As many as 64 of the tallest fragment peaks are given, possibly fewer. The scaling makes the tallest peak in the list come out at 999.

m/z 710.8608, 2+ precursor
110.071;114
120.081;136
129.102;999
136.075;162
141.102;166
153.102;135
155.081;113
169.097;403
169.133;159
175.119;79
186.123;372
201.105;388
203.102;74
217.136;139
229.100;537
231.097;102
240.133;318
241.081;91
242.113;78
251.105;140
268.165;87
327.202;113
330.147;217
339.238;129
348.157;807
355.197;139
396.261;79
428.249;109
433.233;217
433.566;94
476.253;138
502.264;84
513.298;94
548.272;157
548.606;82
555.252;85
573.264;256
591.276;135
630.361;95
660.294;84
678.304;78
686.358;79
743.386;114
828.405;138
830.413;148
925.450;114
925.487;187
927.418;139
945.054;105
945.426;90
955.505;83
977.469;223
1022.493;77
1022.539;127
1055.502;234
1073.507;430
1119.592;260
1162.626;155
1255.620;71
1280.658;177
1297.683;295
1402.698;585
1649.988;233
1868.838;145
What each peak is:
120.081,Imm-F
231.097,a_2+
241.081,b_2-H2O+
251.105,y_2+
330.147,y_3-H2O+
348.157,y_3+
476.253,y_4+
573.264,b_5-H2O+
591.276,b_5+
660.294,b_6-H2O+
678.304,b_6+
1162.626,y_11+
Possible peptides:
  EEGKFSGPLKPMT (prob. 0.99)
PTMs: none
Molecular formula: C63H101N15O20S
Mass error: +0.2 ppm
Explained intensity: 19%
Protein: Cadherin-17 (Cdh17, Q9R100)
Neutral mass: 1419.707 Da

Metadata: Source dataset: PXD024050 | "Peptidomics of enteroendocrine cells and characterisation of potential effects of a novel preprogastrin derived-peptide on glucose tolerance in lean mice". Derived from Mus musculus. No protease step here; the peptides were measured undigested. Acquisition instrument: Q Exactive.